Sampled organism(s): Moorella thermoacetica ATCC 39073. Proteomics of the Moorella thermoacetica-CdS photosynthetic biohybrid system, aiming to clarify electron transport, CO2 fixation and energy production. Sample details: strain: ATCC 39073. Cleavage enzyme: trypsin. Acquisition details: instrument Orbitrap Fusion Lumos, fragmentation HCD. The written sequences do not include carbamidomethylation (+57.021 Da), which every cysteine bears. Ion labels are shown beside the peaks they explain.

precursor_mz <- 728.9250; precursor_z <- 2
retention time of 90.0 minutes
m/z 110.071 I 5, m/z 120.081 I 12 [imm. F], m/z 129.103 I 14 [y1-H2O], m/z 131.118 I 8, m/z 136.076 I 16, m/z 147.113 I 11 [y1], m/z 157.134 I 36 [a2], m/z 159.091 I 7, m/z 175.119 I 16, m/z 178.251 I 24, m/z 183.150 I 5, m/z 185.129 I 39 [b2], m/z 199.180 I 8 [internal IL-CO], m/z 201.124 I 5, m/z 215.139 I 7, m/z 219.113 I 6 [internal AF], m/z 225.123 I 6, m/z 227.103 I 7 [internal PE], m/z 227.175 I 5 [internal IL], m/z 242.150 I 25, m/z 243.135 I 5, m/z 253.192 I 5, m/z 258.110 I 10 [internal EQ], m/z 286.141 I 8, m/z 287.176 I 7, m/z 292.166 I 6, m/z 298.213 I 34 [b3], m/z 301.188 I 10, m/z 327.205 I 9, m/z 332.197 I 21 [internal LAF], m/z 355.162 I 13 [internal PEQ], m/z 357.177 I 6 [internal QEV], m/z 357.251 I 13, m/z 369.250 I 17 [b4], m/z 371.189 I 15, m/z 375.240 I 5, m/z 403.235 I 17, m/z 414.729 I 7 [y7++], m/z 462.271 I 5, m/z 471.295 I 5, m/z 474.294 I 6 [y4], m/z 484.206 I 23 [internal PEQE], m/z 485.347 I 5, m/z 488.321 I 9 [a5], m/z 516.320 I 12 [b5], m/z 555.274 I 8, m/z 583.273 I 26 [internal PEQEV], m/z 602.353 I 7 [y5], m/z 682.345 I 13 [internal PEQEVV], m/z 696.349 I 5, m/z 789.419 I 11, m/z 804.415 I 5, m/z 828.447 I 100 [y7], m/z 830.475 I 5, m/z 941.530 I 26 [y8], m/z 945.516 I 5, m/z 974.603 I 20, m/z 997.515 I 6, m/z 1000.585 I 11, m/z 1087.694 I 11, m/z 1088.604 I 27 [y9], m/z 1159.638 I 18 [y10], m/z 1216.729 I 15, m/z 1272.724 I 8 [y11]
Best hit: AILAFLPEQEVVK
Match confidence: confident
Calculated monoisotopic mass: 1455.8337 Da
Precursor error: +1.2 ppm
Intensity explained: 60%
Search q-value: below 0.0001
Order not shown by the fragments: A1-I2, P7-E8, E10-V12